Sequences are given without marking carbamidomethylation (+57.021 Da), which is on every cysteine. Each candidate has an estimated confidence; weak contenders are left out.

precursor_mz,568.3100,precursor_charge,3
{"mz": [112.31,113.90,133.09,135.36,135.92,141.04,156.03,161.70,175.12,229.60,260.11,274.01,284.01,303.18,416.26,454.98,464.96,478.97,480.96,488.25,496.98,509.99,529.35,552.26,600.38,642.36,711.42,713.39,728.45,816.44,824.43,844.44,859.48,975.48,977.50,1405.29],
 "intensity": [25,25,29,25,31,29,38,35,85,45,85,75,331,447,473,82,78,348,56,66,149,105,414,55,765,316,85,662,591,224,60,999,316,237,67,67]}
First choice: VRISADAMMQALLGAR
P(correct): 0.99
Formula: C71H127N23O21S2
Monoisotopic mass: 1701.9018 Da
Share of listed intensity explained: 77%
Bond coverage: 9 of 15
Measured neutral mass: 1701.908 Da
Matched peaks: y1+ = 175.12, int(MQ) = 260.11, y3+ = 303.18, y4+ = 416.26, b9++ = 488.25, y5+ = 529.35, y6+ = 600.38, b6+ = 642.36, y7-NH3+ = 711.42, b7+ = 713.39, y7+ = 728.45, a8+ = 816.44, b8+ = 844.44, y8+ = 859.48, b9+ = 975.48

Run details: The sample was sourced from Homo sapiens. Digestion protease: trypsin. Fragmented by HCD.